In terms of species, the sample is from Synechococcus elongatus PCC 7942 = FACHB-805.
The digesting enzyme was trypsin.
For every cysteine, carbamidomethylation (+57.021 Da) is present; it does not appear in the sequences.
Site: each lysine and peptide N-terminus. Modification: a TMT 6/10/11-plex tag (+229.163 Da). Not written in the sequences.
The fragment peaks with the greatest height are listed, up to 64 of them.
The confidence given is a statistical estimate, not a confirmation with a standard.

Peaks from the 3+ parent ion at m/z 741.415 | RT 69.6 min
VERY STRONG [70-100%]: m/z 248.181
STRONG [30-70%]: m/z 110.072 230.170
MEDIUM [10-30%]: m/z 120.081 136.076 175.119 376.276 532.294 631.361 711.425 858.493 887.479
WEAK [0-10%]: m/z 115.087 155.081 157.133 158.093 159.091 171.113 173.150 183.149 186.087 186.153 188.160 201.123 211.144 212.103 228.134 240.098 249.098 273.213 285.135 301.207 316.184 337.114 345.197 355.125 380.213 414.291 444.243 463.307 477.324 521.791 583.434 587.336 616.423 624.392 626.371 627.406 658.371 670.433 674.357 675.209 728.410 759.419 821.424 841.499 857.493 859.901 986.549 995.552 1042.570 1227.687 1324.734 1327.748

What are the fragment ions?
376.276: y1 +K, 477.324: y2 +T, 624.392: y3 +F, 711.425: y4 +S, 858.493: y5 +F, 995.552: y6 +H, 301.207: b1 +A, 532.294: b4 +SSG, 631.361: b5 +V, 759.419: b6 +Q, 887.479: b7 +Q, 986.549: b8 +V, 1227.687: b10 +LQ, 273.213: a1, 110.072: imm. H, 120.081: imm. F, 230.170: cleaved tag

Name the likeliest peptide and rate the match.
ASSGVQQVLQHFSFTK
Confidence: 99%
Alternatives: n/a

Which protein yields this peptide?
Polyribonucleotide nucleotidyltransferase (pnp, Q31KE9), residues 248 to 263; the same sequence is also encoded elsewhere (other genes: 1).

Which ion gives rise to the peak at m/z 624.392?
m/z 624.392 corresponds to y3, i.e. the last 3 residues (FTK), charge 1+.

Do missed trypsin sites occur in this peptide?
The peptide contains none.